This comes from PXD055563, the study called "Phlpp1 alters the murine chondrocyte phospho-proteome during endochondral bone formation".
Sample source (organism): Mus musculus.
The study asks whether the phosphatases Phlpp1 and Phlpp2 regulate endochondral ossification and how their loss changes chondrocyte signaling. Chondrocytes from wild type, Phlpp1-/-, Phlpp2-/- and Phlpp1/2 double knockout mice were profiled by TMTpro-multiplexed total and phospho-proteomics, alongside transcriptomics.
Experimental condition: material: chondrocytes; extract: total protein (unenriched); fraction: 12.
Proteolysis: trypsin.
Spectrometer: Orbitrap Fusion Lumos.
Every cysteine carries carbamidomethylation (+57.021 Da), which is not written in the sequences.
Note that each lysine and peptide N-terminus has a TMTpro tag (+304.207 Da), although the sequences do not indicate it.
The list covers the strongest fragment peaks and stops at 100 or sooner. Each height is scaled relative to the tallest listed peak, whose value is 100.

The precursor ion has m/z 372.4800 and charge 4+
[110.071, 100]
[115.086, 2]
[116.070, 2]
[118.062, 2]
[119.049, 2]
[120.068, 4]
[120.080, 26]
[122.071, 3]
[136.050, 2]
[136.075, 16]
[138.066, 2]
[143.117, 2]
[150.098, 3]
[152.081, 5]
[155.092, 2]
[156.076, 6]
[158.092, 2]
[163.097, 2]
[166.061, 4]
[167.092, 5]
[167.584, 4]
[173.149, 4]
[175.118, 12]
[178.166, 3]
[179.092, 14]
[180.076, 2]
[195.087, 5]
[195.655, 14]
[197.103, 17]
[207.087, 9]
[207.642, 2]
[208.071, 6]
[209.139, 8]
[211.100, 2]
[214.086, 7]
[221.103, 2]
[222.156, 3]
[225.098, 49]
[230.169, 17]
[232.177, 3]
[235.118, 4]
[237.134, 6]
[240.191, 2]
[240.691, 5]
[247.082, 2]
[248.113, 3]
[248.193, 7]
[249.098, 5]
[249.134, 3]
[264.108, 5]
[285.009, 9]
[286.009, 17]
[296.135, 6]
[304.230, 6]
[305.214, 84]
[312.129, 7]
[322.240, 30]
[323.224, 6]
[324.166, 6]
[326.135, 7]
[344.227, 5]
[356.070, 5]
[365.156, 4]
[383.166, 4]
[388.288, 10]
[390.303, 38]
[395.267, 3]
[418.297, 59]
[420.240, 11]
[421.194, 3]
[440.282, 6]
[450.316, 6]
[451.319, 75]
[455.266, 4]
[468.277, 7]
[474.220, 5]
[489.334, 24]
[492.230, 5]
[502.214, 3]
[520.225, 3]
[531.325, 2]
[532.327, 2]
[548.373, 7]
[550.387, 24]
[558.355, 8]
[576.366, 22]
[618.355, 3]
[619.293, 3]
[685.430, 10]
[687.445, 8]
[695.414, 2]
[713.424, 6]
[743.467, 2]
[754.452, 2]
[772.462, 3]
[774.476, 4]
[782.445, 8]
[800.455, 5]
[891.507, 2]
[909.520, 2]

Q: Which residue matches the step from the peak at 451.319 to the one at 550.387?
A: The step is 99.068; valine (V) has residue mass 99.068 and matches it.

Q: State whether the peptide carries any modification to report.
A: No, there is none to report.

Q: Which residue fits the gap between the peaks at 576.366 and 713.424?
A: Here the gap is 137.058, a match for histidine (H) with its residue mass of 137.059.

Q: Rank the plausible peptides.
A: IASHSHVK (very high)

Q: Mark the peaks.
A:
| m/z | ion |
|---|---|
| 110.071 | imm(H) |
| 305.214 | whole tag |
| 451.319 | y1 |
| 418.297 | b1 |
| 390.303 | a1 |
| 489.334 | b2 |
| 550.387 | y2 |
| 576.366 | b3 |
| 685.430 | a4 |
| 687.445 | y3 |
| 782.445 | b5-H2O |
| 558.355 | b3-H2O |
| 312.129 | int SHS |
| 548.373 | a3 |
| 324.166 | int SHV |
| 296.135 | int ASH |
| 713.424 | b4 |
| 344.227 | y3++ |
| 800.455 | b5 |
| 383.166 | int ASHS |
| 774.476 | y4 |
| 772.462 | a5 |
| 695.414 | b4-H2O |